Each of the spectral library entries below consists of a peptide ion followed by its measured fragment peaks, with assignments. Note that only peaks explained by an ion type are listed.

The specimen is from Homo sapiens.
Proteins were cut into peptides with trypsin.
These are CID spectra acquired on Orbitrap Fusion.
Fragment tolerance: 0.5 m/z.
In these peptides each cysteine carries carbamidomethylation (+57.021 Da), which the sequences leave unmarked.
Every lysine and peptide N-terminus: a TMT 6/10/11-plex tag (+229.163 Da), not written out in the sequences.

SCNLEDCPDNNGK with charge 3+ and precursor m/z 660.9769
376.3 17 y_1
433.3 48 y_2
434.3 12 y_2 13C
437.5 100 y_6^2+
474.7 12 b_6^2+
517.5 29 y_7^2+
547.3 19 y_3
548.3 7 y_3 13C
554.7 7 b_7^2+
574.9 12 y_8^2+
591.3 6 b_3
704.3 13 b_4
705.5 6 b_4 13C
717.6 11 b_10^2+
775.0 57 b_11^2+
803.2 5 b_12^2+
833.2 24 b_5
834.2 12 b_5 13C
873.3 16 y_6
874.2 9 y_6 13C
948.3 21 b_6
949.3 5 b_6 13C
1108.1 39 b_7
1109.0 32 b_7 13C
How sure: 99%

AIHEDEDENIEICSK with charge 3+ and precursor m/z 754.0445
376.3 14 y_1
414.3 2 b_2
463.4 22 y_2
464.4 3 y_2 13C
520.4 21 b_7^2+
584.9 17 b_8^2+
623.4 61 y_3
624.6 15 y_3 13C
642.0 100 b_9^2+
680.6 6 b_4
689.7 11 b_10-18^2+ or b_10-17^2+
698.5 90 b_10^2+
733.3 14 y_10^2+
736.5 53 y_4
763.1 64 b_11^2+
819.5 53 b_12^2+
865.6 57 y_5
924.1 3 y_13^2+
How sure: 99%

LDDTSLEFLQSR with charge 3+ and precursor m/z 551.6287
175.2 8 y_1
262.3 20 y_2
390.3 53 y_3 or y_6^2+
429.0 55 b_6-18^2+
437.9 27 b_6^2+ or y_7-18^2+
502.6 90 b_7^2+
576.0 100 b_8^2+
632.3 78 b_9^2+
650.3 39 y_5
674.2 10 b_4
696.5 11 b_10^2+
740.1 34 b_11^2+
How sure: 99%

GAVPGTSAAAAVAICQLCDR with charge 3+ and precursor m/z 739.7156
290.2 7 y_2
358.3 3 b_2
429.3 3 a_3
450.3 36 y_3
451.2 4 y_3 13C
457.3 21 b_3
458.3 4 b_3 13C
471.4 27 b_9^2+
506.9 41 b_10^2+
542.4 69 b_11^2+
563.3 16 y_4
564.3 4 y_4 13C
592.0 68 b_12^2+
627.5 100 b_13^2+
673.3 3 y_5-18
684.0 46 b_14^2+
691.3 17 y_5
712.5 5 b_6
753.4 3 y_14^2+
851.2 30 y_6
852.3 11 y_6 13C
884.2 45 b_17^2+
941.4 4 b_9
964.3 31 y_7
965.4 11 y_7 13C
1366.7 3 b_14
How sure: 99%